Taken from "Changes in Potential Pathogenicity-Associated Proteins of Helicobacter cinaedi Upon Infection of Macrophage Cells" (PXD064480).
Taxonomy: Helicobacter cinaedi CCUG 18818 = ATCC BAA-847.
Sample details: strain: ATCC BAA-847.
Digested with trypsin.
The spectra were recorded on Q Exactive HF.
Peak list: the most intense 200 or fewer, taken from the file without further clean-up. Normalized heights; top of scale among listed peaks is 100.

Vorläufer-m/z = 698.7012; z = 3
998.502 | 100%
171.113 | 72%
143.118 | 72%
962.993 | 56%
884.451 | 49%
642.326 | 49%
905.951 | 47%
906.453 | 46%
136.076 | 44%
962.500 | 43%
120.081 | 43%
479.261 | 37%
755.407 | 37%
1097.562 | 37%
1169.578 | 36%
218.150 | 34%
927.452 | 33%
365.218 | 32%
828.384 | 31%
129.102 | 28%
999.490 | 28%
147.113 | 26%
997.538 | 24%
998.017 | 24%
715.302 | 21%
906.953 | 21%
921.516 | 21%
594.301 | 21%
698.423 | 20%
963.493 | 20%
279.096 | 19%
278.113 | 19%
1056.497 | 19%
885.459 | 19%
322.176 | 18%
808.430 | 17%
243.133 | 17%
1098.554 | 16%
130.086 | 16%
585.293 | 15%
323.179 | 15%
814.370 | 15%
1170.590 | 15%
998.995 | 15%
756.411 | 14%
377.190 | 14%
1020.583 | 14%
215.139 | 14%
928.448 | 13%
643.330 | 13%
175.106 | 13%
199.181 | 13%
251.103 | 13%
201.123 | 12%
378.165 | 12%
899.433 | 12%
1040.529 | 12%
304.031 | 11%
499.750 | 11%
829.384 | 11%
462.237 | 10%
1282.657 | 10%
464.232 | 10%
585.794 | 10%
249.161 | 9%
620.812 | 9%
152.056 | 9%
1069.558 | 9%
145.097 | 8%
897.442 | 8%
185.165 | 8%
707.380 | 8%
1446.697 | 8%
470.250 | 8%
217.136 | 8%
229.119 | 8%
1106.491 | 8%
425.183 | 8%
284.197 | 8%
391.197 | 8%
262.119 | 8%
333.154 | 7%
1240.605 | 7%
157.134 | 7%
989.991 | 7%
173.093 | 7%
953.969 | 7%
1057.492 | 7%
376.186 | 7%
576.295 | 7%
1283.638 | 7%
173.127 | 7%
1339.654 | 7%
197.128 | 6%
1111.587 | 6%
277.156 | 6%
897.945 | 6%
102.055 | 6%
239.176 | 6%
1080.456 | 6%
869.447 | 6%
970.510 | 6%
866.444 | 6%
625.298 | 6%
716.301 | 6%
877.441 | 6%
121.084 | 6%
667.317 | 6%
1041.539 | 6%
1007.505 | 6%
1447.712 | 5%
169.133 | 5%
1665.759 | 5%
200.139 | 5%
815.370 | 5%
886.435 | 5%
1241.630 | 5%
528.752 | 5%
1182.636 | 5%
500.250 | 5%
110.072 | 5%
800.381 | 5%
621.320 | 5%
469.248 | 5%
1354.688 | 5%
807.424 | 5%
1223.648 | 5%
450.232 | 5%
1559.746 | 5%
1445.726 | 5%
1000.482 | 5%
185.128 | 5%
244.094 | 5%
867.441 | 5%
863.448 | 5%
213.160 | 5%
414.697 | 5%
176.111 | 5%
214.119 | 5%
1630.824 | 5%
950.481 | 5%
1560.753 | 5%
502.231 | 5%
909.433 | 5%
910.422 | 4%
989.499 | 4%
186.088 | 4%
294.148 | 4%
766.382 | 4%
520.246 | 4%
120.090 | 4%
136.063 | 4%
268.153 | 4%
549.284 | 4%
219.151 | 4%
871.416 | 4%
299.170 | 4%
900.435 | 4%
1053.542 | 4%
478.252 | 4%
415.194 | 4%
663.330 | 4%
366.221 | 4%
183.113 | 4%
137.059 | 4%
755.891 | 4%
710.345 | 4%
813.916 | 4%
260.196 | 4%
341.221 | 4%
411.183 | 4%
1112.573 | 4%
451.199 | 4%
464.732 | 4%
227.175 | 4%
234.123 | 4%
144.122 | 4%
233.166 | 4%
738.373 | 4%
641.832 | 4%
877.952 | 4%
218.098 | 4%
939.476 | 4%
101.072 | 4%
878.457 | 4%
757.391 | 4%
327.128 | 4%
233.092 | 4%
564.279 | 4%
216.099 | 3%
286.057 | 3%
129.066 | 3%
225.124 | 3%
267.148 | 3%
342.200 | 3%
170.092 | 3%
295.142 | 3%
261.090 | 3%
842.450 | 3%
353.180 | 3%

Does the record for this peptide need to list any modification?
No modification to report.

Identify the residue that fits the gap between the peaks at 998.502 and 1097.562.
The residue matching the gap of 99.060 is valine (V), residue mass 99.068.

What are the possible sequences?
1) VALGQDREEVIELYNFAK	99%

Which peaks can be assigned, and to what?
101.072 (imm(Q)) | 102.055 (imm(E)) | 120.081 (imm(F)) | 121.084 (imm(F) iso1) | 129.102 (y1-H2O+) | 130.086 (y1-NH3+) | 136.076 (imm(Y)) | 143.118 (a2+) | 144.122 (a2+ iso1) | 147.113 (y1+) | 157.134 (internal-AL-CO) | 171.113 (b2+) | 183.113 (y3++) | 185.128 (internal-AL) | 185.165 (internal-VI-CO) | 186.088 (internal-GQ) | 200.139 (y2-H2O+) | 201.123 (y2-NH3+) | 213.160 (internal-VI) | 215.139 (internal-IE-CO) | 216.099 (internal-QD-CO) | 218.150 (y2+) | 219.151 (y2+ iso1) | 225.124 (internal-IE-H2O) | 229.119 (internal-EV) | 234.123 (internal-NF-CO) | 243.133 (internal-IE) | 244.094 (internal-QD) | 249.161 (internal-LY-CO) | 262.119 (internal-NF) | 277.156 (internal-LY) | 278.113 (internal-YN) | 284.197 (b3+) | 299.170 (internal-LGQ) | 333.154 (internal-NFA) | 341.221 (b4+) | 342.200 (internal-EVI) | 365.218 (y3+) | 366.221 (y3+ iso1) | 391.197 (internal-LYN) | 415.194 (internal-REE) | 425.183 (internal-YNF) | 462.237 (y4-NH3+) | 479.261 (y4+) | 499.750 (b9++) | 500.250 (b9++ iso1) | 549.284 (b10++) | 625.298 (y5-NH3+) | 642.326 (y5+) | 643.330 (y5+ iso1) | 738.373 (y6-NH3+) | 755.407 (y6+) | 755.891 (y12++) | 756.411 (y6+ iso1) | 808.430 (b14++) | 866.444 (y7-H2O+) | 867.441 (y7-H2O+ iso1) | 869.447 (b8+) | 877.441 (y14++) | 884.451 (y7+) | 885.459 (y7+ iso1) | 897.442 (y15-NH3++) | 897.945 (y15-NH3++ iso1) | 905.951 (y15++) | 906.453 (y15++ iso1) | 906.953 (y15++ iso2) | 962.500 (y16++) | 989.499 (y17-NH3++) | 997.538 (y8+) | 998.017 (y17++) | 998.502 (b9+) | 1069.558 (a10+) | 1097.562 (b10+) | 1354.688 (y11+)

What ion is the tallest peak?
m/z 998.502 is b9+: the first 9 residues (VALGQDREE), charge 1+.

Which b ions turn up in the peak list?
b2, b3, b4, b8, b9, b10 and b14.

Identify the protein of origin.
Uncharacterized protein (HCBAA847_1442, A0AAI8MJK1), residues 605 to 622 (shared; other genes: 3).